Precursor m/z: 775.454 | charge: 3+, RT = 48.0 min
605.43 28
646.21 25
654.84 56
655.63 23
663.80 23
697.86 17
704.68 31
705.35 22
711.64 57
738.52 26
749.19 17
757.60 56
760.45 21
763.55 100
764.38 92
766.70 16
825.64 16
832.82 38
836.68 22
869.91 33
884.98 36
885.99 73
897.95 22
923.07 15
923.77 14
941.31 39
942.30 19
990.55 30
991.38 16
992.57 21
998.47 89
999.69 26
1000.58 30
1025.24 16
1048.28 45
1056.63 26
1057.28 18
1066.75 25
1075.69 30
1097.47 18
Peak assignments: y16++ at 941.31, y17++ at 990.55, y18++ at 1048.28, b7 at 757.60, b19++ at 1075.69, b15-H2O++ at 825.64, b19-H2O++ at 1066.75
Leading candidate: QTDVGKKLTQQVIDLQQLLR
ID confidence: 0.90
Modified residues: none
Chemical formula: C101H178N30O32
Calculated mass: 2323.3223 Da
Backbone bonds with an ion: 5 of 19
Organism: Trichococcus patagoniensis
Residues the ladder does not order: Q1-T2, G5-K7, L8-L19

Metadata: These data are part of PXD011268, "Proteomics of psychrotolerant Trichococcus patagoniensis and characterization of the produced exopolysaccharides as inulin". Source species: Trichococcus patagoniensis. The sample: strain: DSM 18806T; material: cells; treatment: growth at 0 °C; extract: French press lysate, in-gel tryptic digest; fraction: gel slice b. Peptides were produced with trypsin as the protease. The measurements used LTQ Orbitrap as the mass spectrometer and CID for fragmentation. Fragment tolerance: 0.5 m/z.